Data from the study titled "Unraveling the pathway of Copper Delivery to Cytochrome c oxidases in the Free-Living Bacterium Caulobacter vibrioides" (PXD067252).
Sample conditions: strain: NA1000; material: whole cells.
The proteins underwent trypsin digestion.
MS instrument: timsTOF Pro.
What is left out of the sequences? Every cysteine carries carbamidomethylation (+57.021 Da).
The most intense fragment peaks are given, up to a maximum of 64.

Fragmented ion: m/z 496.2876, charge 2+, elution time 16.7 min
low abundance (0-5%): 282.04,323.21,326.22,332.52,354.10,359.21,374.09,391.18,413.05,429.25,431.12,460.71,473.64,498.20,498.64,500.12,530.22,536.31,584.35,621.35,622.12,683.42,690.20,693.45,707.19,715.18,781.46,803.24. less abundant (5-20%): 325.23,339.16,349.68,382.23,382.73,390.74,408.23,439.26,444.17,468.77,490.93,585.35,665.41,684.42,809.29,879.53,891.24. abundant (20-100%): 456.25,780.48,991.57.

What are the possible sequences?
GGPPVKPPSR
Match confidence: 99%
Other possibilities: none

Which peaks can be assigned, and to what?
359.21 (y3); 456.25 (y4); 584.35 (y5); 683.42 (y6); 780.48 (y7); 390.74 (y7²⁺); 439.26 (y8²⁺); 408.23 (b5); 536.31 (b6); 665.41 (y6-H2O); 382.23 (y7-NH3²⁺); 991.57 (precursor); 323.21 (internal-KPP)

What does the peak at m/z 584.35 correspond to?
At m/z 584.35: y5, corresponding to the last 5 residues (KPPSR), charge 1+.